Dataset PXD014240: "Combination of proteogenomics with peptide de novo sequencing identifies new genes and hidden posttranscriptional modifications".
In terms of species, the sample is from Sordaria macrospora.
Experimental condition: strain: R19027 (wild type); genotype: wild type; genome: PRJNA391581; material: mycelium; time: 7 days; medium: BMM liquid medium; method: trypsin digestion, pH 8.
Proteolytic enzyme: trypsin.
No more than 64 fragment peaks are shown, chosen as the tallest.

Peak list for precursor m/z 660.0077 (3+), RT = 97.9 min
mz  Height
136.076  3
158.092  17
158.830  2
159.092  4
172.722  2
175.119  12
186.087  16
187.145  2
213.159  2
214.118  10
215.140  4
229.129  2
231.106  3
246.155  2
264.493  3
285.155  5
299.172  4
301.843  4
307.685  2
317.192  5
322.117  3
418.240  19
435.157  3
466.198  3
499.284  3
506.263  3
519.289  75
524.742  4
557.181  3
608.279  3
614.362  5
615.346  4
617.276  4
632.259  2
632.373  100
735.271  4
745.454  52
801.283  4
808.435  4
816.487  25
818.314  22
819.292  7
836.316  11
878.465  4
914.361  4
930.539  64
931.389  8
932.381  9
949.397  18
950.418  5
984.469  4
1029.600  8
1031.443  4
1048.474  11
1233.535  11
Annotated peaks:
y1	175.119
y2	246.155
y3	317.192
y4	418.240
y5	519.289
y6	632.373
y7	745.454
y8	816.487
y9	930.539
y10	1029.600
b2	186.087
b6	735.271
b7	836.316
b8	949.397
b9	1048.474
b11	1233.535
y2-NH3	229.129
y6-H2O	614.362
y6-NH3	615.346
y6-H2O 2+	307.685
b7-H2O	818.314
b7-NH3	819.292
b8-H2O	931.389
b8-NH3	932.381
b9-CH4SO	984.469
b9-NH3	1031.443
a2	158.092
TL-CO internal	187.145
LV internal	213.159
VN internal	214.118
TL internal	215.140
VNA internal	285.155
NAL internal	299.172
Imm-W	159.092
Peptide: NASM(ox)EWTLVNALLTTAAR, 0.99
Modified residues: oxidation on M4 | Formula: C85H140N24O28S | Intensity explained: 89% | Source protein: Zn(2)-C6 fungal-type domain-containing protein (SMACR_09436, A0A8S8ZFT0) | Observed mass: 1977.001 Da | Residues whose order the peaks leave open: N1-A2, S3-W6